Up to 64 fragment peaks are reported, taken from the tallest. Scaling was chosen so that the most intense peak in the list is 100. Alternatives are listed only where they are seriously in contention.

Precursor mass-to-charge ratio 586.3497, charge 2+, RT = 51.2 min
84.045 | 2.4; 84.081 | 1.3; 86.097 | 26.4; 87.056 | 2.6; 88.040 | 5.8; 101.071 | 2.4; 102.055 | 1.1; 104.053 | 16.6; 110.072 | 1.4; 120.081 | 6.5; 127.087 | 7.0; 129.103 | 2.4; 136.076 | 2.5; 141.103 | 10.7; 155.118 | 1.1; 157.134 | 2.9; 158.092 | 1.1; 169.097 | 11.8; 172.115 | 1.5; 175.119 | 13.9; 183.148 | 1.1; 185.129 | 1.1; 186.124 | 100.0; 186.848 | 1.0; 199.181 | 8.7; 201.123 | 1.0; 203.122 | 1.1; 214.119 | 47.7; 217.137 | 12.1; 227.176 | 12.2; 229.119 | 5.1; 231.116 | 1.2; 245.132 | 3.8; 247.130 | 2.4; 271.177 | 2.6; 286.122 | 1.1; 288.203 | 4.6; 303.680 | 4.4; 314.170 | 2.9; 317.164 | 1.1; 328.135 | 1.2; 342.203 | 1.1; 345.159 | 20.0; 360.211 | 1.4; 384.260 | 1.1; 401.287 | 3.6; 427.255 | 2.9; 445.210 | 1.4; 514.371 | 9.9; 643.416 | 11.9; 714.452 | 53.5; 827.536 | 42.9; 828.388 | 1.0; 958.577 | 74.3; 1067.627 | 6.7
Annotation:
| m/z | ion |
|---|---|
| 84.05 | imm(E-H2O) |
| 86.10 | imm(L/I) |
| 87.06 | a1 |
| 102.06 | imm(E) |
| 104.05 | imm(M) |
| 157.13 | internal-IA-CO |
| 158.09 | y1-NH3 |
| 175.12 | y1 |
| 185.13 | internal-IA |
| 186.12 | a2 |
| 199.18 | internal-LL-CO |
| 203.12 | internal-VM-CO |
| 214.12 | b2 |
| 217.14 | internal-MI-CO |
| 227.18 | internal-LL |
| 231.12 | internal-VM |
| 245.13 | internal-MI |
| 271.18 | y2-NH3 |
| 288.20 | y2 |
| 314.17 | internal-IAE |
| 317.16 | a3 |
| 328.14 | b3-NH3 |
| 345.16 | b3 |
| 384.26 | y3-NH3 |
| 401.29 | y3 |
| 427.26 | internal-IAEL |
| 445.21 | internal-MIAE |
| 514.37 | y4 |
| 643.42 | y5 |
| 714.45 | y6 |
| 827.54 | y7 |
| 958.58 | y8 |
Match: NVMIAELLLR (very high)
Modified residues: none
Elemental formula: C52H94N14O14S
Calculated mass: 1170.6795 Da
Precursor mass error: +4.6 ppm
Share of listed intensity explained: 86%
Bond coverage: 8 of 9
Measured neutral mass: 1170.685 Da

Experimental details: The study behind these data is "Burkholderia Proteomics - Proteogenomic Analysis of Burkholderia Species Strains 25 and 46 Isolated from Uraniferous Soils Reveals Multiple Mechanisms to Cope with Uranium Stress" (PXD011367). Biological source: Burkholderia sp. H5.7(2011). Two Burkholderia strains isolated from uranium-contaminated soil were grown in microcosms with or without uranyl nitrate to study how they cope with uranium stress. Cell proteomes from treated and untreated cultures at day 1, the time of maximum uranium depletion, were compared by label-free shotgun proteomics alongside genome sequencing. Sample conditions: strain: SRS-46; genome: SAMN08567954; material: cells; treatment: untreated (no uranium); dose: 0 µM uranium; time: 1 day; medium: 4 M medium with 0.04% yeast extract. Digest: trypsin. Instrument: Q Exactive.